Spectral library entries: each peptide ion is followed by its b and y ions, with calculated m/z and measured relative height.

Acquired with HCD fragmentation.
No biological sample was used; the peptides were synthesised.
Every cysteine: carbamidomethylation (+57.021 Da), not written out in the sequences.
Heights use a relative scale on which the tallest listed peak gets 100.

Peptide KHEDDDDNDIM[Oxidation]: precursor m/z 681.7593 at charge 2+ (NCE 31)
166.053	100	y1
266.161	9	b2
279.137	20	y2
395.204	5	b3
428.159	4	b7++
485.181	6	b8++
510.231	6	b4
542.694	43	b9++
599.236	4	b10++
625.258	5	b5
740.285	6	b6
855.312	10	b7
969.354	9	b8
1084.381	71	b9
1197.465	34	b10

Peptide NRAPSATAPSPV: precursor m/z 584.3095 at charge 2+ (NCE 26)
118.086	1	y1
215.139	100	y2
271.151	2	b2
302.171	4	y3
342.188	3	b3
349.683	1	b7++
385.201	4	b8++
399.224	38	y4
433.728	4	b9++
439.241	1	b4
470.261	7	y5
477.244	3	b10++
525.770	2	b11++
526.273	2	b5
571.309	1	y6
597.310	5	b6
642.346	1	y7
698.358	10	b7
769.395	76	b8
826.430	1	y9
866.448	1	b9
897.468	1	y10
953.480	57	b10

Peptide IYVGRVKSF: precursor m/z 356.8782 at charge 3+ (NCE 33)
166.086	47	y1
253.118	20	y2
277.155	2	b2
347.206	5	y6++
381.213	6	y3
396.740	21	y7++
478.272	10	y8++
693.404	100	y6
792.473	49	y7

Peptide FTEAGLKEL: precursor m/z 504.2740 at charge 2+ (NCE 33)
132.102	21	y1
249.123	68	b2
261.145	4	y2
280.176	1	y5++
315.695	1	y6++
378.166	11	b3
380.216	1	y7++
389.239	100	y3
430.740	2	y8++
438.727	2	b8++
449.203	4	b4
502.324	13	y4
506.225	3	b5
559.345	43	y5
619.309	3	b6
630.382	63	y6
747.404	2	b7
759.425	57	y7
860.472	33	y8
876.446	6	b8

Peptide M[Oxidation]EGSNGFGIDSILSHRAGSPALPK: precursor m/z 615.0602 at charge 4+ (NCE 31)
147.113	15	y1
244.166	50	y2
277.085	7	b2
334.107	3	b3
357.250	4	y3
411.907	3	y12+++
449.602	2	y13+++
478.612	7	y14+++
516.955	12	y15+++
517.299	13	y10++
554.649	5	y16+++
560.815	23	y11++
573.656	14	y17+++
592.203	18	b6
617.357	51	y12++
622.679	3	y18+++
641.686	6	y19+++
673.899	14	y13++
679.701	4	y20+++
700.997	4	b21+++
708.711	3	y21+++
717.415	41	y14++
727.719	7	y22+++
774.928	100	y15++
796.293	12	b8
831.470	12	y16++
859.981	38	y17++
962.026	5	y19++

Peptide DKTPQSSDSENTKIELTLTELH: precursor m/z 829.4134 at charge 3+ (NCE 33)
156.077	100	y1
244.129	38	b2
269.161	27	y2
345.177	37	b3
398.203	7	y3
499.251	12	y4
570.288	2	b5
598.848	2	y10++
612.335	5	y5
657.320	2	b6
713.383	8	y6
744.352	1	b7
766.365	2	b14++
814.430	2	y14++
826.467	6	y7
830.887	1	b15++
871.944	2	y15++
915.460	2	y16++
937.953	3	b17++
955.509	9	y8
958.976	6	y17++
994.495	2	b18++
1023.005	3	y18++
1045.018	1	b19++
1068.594	8	y9
1071.532	16	y19++
1075.454	2	b10
1109.540	2	b20++
1122.056	2	y20++
1290.544	2	b12

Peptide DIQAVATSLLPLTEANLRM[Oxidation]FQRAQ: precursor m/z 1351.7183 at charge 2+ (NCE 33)
147.076	2	y1
229.118	10	b2
357.177	56	b3
374.215	5	y3
428.214	100	b4
502.273	4	y4
527.282	35	b5
598.320	23	b6
649.342	8	y5
699.367	13	b7
786.399	3	b8
845.938	4	y14++
1012.567	4	b10

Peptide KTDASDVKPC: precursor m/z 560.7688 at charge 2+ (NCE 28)
179.048	100	y1
230.150	6	b2
276.101	70	y2
345.177	13	b3
404.196	8	y3
471.748	6	b9++
503.265	9	y4
618.273	11	b6
618.292	11	y5
705.324	5	y6
717.341	16	b7
845.436	25	b8
891.388	14	y8
992.435	15	y9

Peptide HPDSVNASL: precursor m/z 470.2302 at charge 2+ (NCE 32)
110.071	100	Imm-H
132.102	40	y1
219.134	29	y2
235.119	8	b2
437.178	15	b4
650.289	25	b6
721.326	26	b7
808.358	10	b8

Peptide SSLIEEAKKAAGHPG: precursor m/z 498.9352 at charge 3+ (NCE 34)
173.092	100	y2
175.071	24	b2
288.155	8	b3
310.151	3	y3
319.174	2	y7++
367.172	4	y4
383.222	4	y8++
401.239	1	b4
418.741	8	y9++
438.210	7	y5
483.262	11	y10++
509.247	13	y6
530.282	1	b5
547.783	40	y11++
604.325	57	y12++
637.342	13	y7
660.867	21	y13++
661.857	4	b13++
704.383	6	y14++
710.383	2	b14++
765.437	7	y8
836.474	5	y9
965.516	4	y10
1094.559	4	y11
1207.643	1	y12

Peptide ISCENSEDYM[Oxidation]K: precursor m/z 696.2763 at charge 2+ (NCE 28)
147.113	23	y1
201.123	31	b2
294.148	26	y2
596.218	100	y9++
639.734	49	y10++
788.313	35	y6
902.356	52	y7
1031.399	52	y8
1191.429	34	y9
1278.461	38	y10